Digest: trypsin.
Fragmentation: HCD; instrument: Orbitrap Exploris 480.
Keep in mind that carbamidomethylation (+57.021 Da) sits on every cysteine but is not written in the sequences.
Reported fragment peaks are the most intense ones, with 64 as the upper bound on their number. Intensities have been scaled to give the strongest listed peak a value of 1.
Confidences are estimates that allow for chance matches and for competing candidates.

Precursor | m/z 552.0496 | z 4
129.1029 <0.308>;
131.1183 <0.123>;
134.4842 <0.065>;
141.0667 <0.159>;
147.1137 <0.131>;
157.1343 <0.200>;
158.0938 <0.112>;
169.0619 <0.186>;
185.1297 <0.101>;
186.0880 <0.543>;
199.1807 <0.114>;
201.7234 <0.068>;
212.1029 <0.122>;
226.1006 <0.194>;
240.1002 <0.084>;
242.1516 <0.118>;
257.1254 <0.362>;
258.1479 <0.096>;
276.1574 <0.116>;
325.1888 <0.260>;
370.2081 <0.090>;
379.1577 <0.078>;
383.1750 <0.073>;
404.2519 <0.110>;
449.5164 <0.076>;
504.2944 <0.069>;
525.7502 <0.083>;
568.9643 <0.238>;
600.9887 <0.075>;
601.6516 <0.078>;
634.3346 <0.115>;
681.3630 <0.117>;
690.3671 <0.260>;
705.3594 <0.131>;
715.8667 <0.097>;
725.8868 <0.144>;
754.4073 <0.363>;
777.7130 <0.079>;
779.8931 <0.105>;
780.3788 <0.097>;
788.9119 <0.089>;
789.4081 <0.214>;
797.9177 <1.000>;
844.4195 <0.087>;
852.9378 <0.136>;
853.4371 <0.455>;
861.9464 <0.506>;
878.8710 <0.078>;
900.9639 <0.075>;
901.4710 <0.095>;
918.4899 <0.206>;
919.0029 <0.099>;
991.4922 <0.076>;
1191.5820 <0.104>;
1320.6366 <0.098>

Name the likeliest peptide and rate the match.
ANALLQSGALYRELWDKEK (confidence 0.99)

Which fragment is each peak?
129.10	y_1-H2O
147.11	y_1
157.13	internal-AL-CO
158.09	a_2
169.06	b_2-NH3
185.13	internal-AL
186.09	b_2
240.10	b_3-NH3
242.15	internal-LQ
257.13	b_3
258.15	y_2-H2O
276.16	y_2
370.21	b_4
404.25	y_3
504.29	internal-ALYR
681.36	b_7-NH3
690.37	y_10^2
705.36	y_5
725.89	y_11^2
754.41	y_12^2
788.91	y_13-H2O^2
789.41	y_13-NH3^2
797.92	y_13^2
852.94	y_14-H2O^2
853.44	y_14-NH3^2
861.95	y_14^2
901.47	b_16^2
918.49	y_15^2

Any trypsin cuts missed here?
2 missed, following R12 and K17.